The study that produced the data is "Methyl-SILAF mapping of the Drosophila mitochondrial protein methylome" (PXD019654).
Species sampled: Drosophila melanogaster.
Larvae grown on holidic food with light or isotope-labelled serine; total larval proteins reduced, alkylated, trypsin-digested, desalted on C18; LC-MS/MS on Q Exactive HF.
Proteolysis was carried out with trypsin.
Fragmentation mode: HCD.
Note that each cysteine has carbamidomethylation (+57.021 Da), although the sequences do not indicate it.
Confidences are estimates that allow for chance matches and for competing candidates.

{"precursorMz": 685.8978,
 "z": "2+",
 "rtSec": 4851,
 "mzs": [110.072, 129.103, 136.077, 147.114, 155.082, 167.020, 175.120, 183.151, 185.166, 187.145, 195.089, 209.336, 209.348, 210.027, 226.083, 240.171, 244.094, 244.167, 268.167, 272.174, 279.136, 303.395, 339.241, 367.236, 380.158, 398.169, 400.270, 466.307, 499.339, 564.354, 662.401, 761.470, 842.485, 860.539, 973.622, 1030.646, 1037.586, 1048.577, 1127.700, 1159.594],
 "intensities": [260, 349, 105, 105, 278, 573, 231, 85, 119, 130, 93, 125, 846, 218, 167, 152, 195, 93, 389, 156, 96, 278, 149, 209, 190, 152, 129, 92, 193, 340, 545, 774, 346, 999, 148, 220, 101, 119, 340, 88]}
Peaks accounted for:
y1 +R 175.120
y2 +P 272.174
y3 +K 400.270
y4 +V 499.339
y5 +Y 662.401
y6 +V 761.470
y7 +V 860.539
y8 +I 973.622
y9 +G 1030.646
y10 +P 1127.700
y10²⁺ 564.354
b2 +EN 244.094
b4 +PG 398.169
b2-H2O 226.083
b4-H2O 380.158
internal-PG 155.082
internal-PGI 268.167
internal-PGIV 367.236
internal-PGIVV 466.307
imm(Y) 136.077
Putative peptide: ENPGIVVYVKPR, confident
Modified residues: none | Chemical formula: C63H103N17O17 | Monoisotopic mass: 1369.7718 Da | Matched intensity: 57% | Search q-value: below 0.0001 | Protein: Large ribosomal subunit protein mL43 (mRpL43, Q9W1L1) | Location: 59-70 | Measured neutral mass: 1369.781 Da